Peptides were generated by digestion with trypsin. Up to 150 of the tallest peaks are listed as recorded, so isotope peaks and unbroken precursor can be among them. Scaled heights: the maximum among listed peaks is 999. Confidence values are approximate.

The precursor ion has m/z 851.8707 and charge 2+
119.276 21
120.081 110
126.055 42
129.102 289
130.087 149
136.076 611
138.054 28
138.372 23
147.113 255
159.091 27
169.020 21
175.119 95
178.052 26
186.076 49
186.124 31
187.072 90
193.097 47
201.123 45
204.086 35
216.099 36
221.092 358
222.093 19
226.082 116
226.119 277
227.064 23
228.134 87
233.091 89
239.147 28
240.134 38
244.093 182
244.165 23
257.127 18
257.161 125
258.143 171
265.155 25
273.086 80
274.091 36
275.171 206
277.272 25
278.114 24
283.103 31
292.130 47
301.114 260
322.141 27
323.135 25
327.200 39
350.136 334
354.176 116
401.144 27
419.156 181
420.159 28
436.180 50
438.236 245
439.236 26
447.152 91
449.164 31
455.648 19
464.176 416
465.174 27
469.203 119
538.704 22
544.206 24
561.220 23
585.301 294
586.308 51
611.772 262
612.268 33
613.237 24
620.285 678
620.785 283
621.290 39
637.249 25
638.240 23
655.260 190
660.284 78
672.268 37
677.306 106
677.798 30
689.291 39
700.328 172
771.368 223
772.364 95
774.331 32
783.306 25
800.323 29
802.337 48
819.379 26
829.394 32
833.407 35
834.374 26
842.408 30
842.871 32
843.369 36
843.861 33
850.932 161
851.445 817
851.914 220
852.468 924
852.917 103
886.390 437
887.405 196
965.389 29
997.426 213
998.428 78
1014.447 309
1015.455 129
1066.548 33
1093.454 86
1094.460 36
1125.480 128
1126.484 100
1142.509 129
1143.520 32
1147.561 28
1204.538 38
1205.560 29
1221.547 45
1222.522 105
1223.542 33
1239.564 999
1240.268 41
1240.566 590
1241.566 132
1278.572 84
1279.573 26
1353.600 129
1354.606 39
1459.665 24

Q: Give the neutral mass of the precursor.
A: 1701.727 Da, which is the difference m/z − 1.00728 multiplied by 2.

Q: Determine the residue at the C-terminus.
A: Lysine (K)

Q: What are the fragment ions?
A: y1+ (147.11) | y2+ (275.17) | y3+ (438.24) | y4+ (585.30) | y5+ (700.33) | y6+ (771.37) | y7+ (886.39) | y8+ (1014.45) | y9+ (1142.51) | y10+ (1239.56) | y10++ (620.29) | y11+ (1353.60) | y11++ (677.31) | b2+ (221.09) | b3+ (350.14) | b4+ (464.18) | b5+ (561.22) | b6+ (689.29) | y1-H2O+ (129.10) | y1-NH3+ (130.09) | y2-H2O+ (257.16) | y2-NH3+ (258.14) | y8-NH3+ (997.43) | y9-NH3+ (1125.48) | y10-H2O+ (1221.55) | y10-NH3+ (1222.52) | y10-NH3++ (611.77) | b4-NH3+ (447.15) | b5-NH3+ (544.21) | b6-NH3+ (672.27) | b7-NH3+ (800.32) | a2+ (193.10) | a3+ (322.14) | a4+ (436.18) | parent-H2O++ (842.87) | int(GE) (187.07) | int(EN-CO) (216.10) | int(EN-H2O) (226.08) | int(PQ) (226.12) | int(EN) (244.09) | int(GEN-H2O) (283.10) | int(YQ) (292.13) | int(GEN) (301.11) | int(PQQ) (354.18) | int(DADF) (449.16) | int(ENPQ) (469.20) | imm(F) (120.08) | imm(Y) (136.08) | b2+ isotope (222.09) | y3+ isotope (439.24) | y4+ isotope (586.31) | y10-NH3++ isotope (612.27) | y10++ isotope (620.79) | y10++ 2nd isotope (621.29) | y6+ isotope (772.36) | parent-H2O++ isotope (843.37) | y8-NH3+ isotope (998.43) | y8+ isotope (1015.46) | y9-NH3+ isotope (1126.48) | y9+ isotope (1143.52) | y10+ isotope (1240.57) | y10+ 2nd isotope (1241.57) | y11+ isotope (1354.61)

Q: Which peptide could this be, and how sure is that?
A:
1. YGENPQQDADFYQK (confidence 99%)

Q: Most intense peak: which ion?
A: Ion y10+ is the peak at m/z 1239.564: the last 10 residues (PQQDADFYQK), charge 1+.

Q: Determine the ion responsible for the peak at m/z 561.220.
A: The m/z 561.220 peak is b5+, meaning the first 5 residues (YGENP), charge 1+.